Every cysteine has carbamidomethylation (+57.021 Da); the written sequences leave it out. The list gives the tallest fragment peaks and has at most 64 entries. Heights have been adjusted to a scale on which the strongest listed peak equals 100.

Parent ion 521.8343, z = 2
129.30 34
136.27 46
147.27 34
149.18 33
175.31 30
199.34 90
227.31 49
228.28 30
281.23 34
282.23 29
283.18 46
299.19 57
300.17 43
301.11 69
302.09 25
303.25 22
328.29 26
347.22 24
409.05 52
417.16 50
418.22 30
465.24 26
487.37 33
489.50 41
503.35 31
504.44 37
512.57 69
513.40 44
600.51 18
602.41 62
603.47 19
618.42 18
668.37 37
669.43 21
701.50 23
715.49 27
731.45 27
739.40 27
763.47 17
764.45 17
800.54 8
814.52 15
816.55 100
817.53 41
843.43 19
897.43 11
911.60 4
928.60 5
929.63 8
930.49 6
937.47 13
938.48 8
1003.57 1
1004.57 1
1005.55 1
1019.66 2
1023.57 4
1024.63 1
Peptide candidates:
* LITLALDRK: 99%
Molecular formula: C47H87N13O13 | Calculated monoisotopic mass: 1041.6546 Da | Error: -0.6 ppm | Explained intensity: 34% | Cleavages seen: 5 of 8 | Neutral mass: 1041.654 Da
Interpreted peaks:
129.30 34 y(1)-18
136.27 46 none
147.27 34 y(1)
149.18 33 none
175.31 30 none
199.34 90 a(2)
227.31 49 b(2)
228.28 30 none
281.23 34 none
282.23 29 none
283.18 46 none
299.19 57 none
300.17 43 none
301.11 69 none
302.09 25 none
303.25 22 none
328.29 26 b(3)
347.22 24 none
409.05 52 y(7)(2+)
417.16 50 none
418.22 30 none
465.24 26 y(8)(2+)
487.37 33 none
489.50 41 none
503.35 31 none
504.44 37 none
512.57 69 none
513.40 44 none
600.51 18 none
602.41 62 y(5)
603.47 19 y(5) M+1
618.42 18 none
668.37 37 none
669.43 21 none
701.50 23 none
715.49 27 y(6)
731.45 27 none
739.40 27 none
763.47 17 none
764.45 17 none
800.54 8 none
814.52 15 none
816.55 100 y(7)
817.53 41 y(7) M+1
843.43 19 none
897.43 11 none
911.60 4 y(8)-18
928.60 5 none
929.63 8 y(8)
930.49 6 y(8) M+1
937.47 13 none
938.48 8 none
1003.57 1 none
1004.57 1 none
1005.55 1 none
1019.66 2 none
1023.57 4 none
1024.63 1 none

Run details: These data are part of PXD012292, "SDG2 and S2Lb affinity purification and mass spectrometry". The sample under study is from Arabidopsis thaliana. Digestion: trypsin. These spectra were measured on Orbitrap Fusion. Fragment tolerance: 0.5 m/z.